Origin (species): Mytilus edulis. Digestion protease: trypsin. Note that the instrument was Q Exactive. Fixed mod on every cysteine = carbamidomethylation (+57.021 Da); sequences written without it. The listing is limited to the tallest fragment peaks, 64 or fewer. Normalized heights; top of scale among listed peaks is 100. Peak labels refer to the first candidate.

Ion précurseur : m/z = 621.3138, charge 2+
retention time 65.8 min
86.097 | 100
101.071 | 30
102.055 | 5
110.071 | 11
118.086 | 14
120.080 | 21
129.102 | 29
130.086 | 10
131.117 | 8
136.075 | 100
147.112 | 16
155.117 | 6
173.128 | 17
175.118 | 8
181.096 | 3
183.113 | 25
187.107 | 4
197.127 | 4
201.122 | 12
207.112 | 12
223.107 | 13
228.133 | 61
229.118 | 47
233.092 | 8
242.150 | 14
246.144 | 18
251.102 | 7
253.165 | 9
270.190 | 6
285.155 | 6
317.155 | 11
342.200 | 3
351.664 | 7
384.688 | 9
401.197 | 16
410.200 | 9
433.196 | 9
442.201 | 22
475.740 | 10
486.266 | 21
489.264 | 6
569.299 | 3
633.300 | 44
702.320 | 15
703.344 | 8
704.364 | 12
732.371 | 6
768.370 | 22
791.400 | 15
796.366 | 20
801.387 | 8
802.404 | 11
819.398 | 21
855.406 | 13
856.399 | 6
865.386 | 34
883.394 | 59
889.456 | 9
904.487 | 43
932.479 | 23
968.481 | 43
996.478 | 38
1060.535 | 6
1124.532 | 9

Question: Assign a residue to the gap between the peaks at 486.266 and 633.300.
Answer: The step is 147.034; methionine (M) with oxidation has residue mass 147.035 and matches it.

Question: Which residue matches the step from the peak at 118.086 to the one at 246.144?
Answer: Spacing 128.058 -> glutamine (Q), residue mass 128.059.

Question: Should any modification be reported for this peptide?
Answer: Yes: oxidation on M5.

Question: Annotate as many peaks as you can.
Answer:
118.086 → y1 +V
246.144 → y2 +Q
270.190 → b2 +LR
486.266 → b4 +SE
633.300 → b5 +M(+15.99)
317.155 → b5 2+
796.366 → b6 +Y
883.394 → b7 +S
442.201 → b7 2+
996.478 → b8 +L
1124.532 → b9 +Q
228.133 → y2-H2O
229.118 → y2-NH3
342.200 → y3-NH3
253.165 → b2-NH3
569.299 → b5-CH4SO
819.398 → b7-CH4SO
865.386 → b7-H2O
433.196 → b7-H2O 2+
932.479 → b8-CH4SO
1060.535 → b9-CH4SO
768.370 → a6
855.406 → a7
968.481 → a8
173.128 → int. SL-CO
183.113 → int. SL-H2O
201.122 → int. SL
223.107 → int. YS-CO
233.092 → int. YS-H2O
242.150 → int. LQ
251.102 → int. YS
86.097 → immonium L/I
101.071 → immonium Q
102.055 → immonium E
136.075 → immonium Y

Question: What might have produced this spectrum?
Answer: LRSEM(+15.99)YSLQV, probability 0.99

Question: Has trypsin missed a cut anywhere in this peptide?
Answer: The enzyme failed to cut after R2, giving a count of 1.